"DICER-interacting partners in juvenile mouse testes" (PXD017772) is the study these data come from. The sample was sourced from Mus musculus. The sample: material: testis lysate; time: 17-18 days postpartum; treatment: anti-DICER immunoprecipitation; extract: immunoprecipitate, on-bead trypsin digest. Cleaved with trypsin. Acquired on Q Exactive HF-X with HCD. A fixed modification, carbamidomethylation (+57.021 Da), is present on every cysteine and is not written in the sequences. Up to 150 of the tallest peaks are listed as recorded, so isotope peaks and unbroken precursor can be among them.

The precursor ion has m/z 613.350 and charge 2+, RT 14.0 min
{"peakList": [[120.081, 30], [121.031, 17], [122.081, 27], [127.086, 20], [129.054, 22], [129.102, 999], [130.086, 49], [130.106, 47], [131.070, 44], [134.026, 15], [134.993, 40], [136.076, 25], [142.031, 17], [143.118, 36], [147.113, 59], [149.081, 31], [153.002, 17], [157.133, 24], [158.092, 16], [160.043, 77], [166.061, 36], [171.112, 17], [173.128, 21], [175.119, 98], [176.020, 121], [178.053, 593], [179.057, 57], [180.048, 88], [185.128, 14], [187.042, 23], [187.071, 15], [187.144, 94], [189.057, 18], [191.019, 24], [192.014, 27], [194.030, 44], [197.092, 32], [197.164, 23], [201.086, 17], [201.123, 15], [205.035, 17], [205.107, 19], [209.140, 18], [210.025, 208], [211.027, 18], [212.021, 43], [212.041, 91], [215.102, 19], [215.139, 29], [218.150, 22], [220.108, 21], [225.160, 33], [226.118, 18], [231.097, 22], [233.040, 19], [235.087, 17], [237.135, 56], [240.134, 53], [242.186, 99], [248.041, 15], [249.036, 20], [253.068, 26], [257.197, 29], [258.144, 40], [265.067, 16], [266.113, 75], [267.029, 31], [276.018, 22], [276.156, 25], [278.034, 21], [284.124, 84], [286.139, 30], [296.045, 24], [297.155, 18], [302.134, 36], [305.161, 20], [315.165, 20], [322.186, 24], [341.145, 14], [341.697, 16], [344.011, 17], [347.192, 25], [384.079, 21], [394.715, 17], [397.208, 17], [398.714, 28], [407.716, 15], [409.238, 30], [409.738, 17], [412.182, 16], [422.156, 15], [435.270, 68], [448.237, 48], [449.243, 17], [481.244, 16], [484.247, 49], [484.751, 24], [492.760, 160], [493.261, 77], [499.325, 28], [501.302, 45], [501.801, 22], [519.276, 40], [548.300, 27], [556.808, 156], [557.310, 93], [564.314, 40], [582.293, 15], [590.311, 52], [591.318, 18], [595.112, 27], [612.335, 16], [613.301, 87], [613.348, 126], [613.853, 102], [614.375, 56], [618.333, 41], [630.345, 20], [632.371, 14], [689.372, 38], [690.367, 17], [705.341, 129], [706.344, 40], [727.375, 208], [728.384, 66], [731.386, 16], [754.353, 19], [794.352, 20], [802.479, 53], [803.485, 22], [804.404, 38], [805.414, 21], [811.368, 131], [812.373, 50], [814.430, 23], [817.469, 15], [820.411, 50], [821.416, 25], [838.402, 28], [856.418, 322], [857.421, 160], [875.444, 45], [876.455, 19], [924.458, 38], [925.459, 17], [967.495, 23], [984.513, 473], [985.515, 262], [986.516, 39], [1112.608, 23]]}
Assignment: LKKEYEIFR (confidence 0.99)
Modifications: none
Chemical formula: C58H92N14O15
Calculated monoisotopic mass: 1224.6867 Da
Share of listed intensity explained: 34%
Bond coverage: 8 of 8
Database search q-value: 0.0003
Organism: Mus musculus
Precursor neutral mass: 1224.685 Da
Order taken from the database: none
Ions assigned:
immonium F 120.081
immonium Y 136.076
y1-NH3+ 158.092
y1+ 175.119
b2-NH3+ 225.160
b2+ 242.186
y2-NH3+ 305.161
y2+ 322.186
internal EYE 422.156
y3+ 435.270
y7-NH3++ 484.247
y7-NH3++ isotope 484.751
y7++ 492.760
y7++ isotope 493.261
b4+ 499.325
y8-NH3++ 548.300
y8++ 556.808
y8++ isotope 557.310
y4+ 564.314
parent++ 613.348
parent++ isotope 613.853
y5+ 727.375
y5+ isotope 728.384
y6-H2O+ 838.402
y6+ 856.418
y6+ isotope 857.421
y7-NH3+ 967.495
y7+ 984.513
y7+ isotope 985.515
y7+ 2nd isotope 986.516
y8+ 1112.608
Looks chimeric with: TLKGETTTEAVDAATAEK, charge 3, m/z 612.65; its peaks: y1+ 147.113, b2+ 215.139, y2+ 276.156, y3+ 347.192, y4+ 448.237, y5+ 519.276, y6+ 590.311, b6+ 630.345, y7+ 705.341, y8+ 804.404, y9+ 875.444